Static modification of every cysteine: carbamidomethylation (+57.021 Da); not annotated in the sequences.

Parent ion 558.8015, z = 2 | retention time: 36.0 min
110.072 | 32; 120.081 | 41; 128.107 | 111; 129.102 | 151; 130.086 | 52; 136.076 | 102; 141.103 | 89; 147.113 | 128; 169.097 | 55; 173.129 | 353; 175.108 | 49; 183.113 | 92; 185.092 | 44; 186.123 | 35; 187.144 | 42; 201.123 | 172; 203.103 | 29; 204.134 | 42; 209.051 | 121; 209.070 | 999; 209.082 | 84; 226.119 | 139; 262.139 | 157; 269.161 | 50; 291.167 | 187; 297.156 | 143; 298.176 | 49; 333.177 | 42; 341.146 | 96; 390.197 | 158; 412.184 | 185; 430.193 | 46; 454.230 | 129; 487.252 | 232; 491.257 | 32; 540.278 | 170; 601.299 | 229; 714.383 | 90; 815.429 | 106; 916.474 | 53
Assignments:
147.113 → y1 +K
204.134 → y2 +G
291.167 → y3 +S
454.230 → y4 +Y
601.299 → y5 +F
714.383 → y6 +I
815.429 → y7 +T
916.474 → y8 +T
201.123 → b2 +VT
129.102 → y1-H2O
130.086 → y1-NH3
186.123 → y2-H2O
183.113 → b2-H2O
173.129 → a2
120.081 → immonium F
136.076 → immonium Y
Proposed peptide: VTTTIFYSGK
Probability: 0.99
Mods: none | Calculated monoisotopic mass: 1115.5863 Da | Share of listed intensity explained: 38% | Cleavages seen: 8 of 9 | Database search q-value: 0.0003 | Neutral mass: 1115.588 Da

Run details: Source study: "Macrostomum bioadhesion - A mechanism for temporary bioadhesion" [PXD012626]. Taxon: Macrostomum lignano. Recorded for this sample: strain: DV1; material: tail tissue; extract: deglycosylated. The protein sample was treated with trypsin for digestion. Fragmentation: HCD; instrument: Q Exactive.